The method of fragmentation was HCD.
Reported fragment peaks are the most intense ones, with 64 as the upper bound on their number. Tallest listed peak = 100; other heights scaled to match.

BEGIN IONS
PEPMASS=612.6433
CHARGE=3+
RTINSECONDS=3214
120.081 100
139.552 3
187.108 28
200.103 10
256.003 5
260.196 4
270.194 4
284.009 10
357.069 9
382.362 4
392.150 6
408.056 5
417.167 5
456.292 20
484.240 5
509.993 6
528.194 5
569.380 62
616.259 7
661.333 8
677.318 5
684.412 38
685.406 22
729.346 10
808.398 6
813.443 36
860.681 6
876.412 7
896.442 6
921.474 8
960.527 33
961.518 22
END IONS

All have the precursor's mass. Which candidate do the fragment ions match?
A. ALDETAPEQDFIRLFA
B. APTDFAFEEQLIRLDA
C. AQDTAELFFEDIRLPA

C. The counts of b and y ions that match are 0 for A, 0 for B and 10 for C.

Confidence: firm, 99%
Annotated peaks: 120.081 [Imm-F], 569.380 [y5+], 684.412 [y6+], 813.443 [y7+], 960.527 [y8+], 187.108 [y2+], 456.292 [y4+], 729.346 [b7+], 200.103 [b2+], 876.412 [b8+], 616.259 [b6+], 270.194 [internal-IR]